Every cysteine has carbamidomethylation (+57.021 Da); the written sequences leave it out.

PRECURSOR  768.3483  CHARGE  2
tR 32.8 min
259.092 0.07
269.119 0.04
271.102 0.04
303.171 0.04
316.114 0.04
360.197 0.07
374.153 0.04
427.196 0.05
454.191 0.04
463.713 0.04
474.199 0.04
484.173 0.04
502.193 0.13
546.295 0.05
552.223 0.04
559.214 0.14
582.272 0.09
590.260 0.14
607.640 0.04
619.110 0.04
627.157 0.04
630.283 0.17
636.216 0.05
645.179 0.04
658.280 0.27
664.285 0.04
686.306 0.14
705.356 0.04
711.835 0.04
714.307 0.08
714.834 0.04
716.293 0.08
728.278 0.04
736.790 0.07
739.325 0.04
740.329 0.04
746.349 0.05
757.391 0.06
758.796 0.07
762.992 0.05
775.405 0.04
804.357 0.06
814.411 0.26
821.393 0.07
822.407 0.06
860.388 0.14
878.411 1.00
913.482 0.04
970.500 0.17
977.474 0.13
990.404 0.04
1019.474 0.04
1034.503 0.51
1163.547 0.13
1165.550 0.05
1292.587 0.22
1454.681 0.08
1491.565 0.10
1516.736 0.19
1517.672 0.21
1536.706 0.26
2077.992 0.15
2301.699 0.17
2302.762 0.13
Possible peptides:
1) GWEEGVGQM(+15.99)SVGQR (99%)
Mods: oxidation on M9 | Chemical formula: C63H98N20O23S | Calculated mass: 1534.6834 Da | Error: -0.9 ppm | Intensity explained: 54% | Backbone bonds with an ion: 8 of 13
What each peak is:
mz,ion
259.092,int. EE
316.114,int. EEG
360.197,y3
474.199,a4
502.193,b4
546.295,y5
559.214,b5
582.272,y11 2+
630.283,a6
658.280,b6
757.391,y7-CH4SO
804.357,y7-NH3
814.411,y8-CH4SO
821.393,y7
878.411,y8
913.482,y9-CH4SO
970.500,y10-CH4SO
977.474,y9
990.404,b9
1034.503,y10
1163.547,y11
1292.587,y12

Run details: Peptides were generated by digestion with trypsin. Analysis was carried out on timsTOF Pro.